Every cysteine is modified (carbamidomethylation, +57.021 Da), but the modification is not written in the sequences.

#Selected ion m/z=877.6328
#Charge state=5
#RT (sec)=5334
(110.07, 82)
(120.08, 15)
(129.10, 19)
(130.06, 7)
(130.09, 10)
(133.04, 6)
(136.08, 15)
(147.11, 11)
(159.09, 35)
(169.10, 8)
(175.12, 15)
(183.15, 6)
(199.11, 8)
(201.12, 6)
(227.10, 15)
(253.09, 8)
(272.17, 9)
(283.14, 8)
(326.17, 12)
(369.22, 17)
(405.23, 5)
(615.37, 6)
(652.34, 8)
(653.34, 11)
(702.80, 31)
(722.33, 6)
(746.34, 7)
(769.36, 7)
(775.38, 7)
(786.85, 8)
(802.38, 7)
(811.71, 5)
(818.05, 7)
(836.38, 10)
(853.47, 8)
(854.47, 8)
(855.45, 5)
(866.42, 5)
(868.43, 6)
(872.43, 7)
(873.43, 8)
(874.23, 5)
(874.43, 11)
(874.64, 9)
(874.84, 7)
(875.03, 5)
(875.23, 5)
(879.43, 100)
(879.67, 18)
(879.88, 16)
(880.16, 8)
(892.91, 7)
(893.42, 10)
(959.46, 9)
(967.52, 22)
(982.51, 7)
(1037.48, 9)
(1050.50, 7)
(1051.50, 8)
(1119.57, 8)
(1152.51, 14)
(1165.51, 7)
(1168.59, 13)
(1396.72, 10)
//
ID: RTFPLCFDDHDPAVIHENASQPEVLVPIRLDMEID[-18.0106]GQK
Assignment confidence: unlikely, 25%
Runners-up: RTFPLCFDDHDPAVIHENASQPEVLVPIRLDME[-18.0106]IDGQK (unlikely, 10%); something else (likely, 65%)
These differ only in where the modification sits.
Observed mass: 4383.128 Da
Fragment annotation for the leading candidate:
* 110.07 = imm(H)
* 120.08 = imm(F)
* 129.10 = y1-H2O
* 130.09 = y1-NH3
* 133.04 = imm(C(cam))
* 147.11 = y1
* 326.17 = int. PEV
* 405.23 = b3
* 615.37 = b5
* 702.80 = b11^2
* 722.33 = b18^3
* 775.38 = b6
* 786.85 = b13^2
* 802.38 = y7
* 836.38 = b14^2
* 854.47 = y15^2
* 874.23 = parent-NH3^5
* 874.43 = parent-NH3^5 M+1
* 874.64 = parent-NH3^5 M+2
* 874.84 = parent-NH3^5 M+3
* 967.52 = y17^2
* 1037.48 = b8
* 1152.51 = b9
* 1396.72 = y12

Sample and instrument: Origin (species): Homo sapiens. Cleavage enzyme: trypsin. Fragmentation was carried out by HCD, with Q Exactive as the instrument.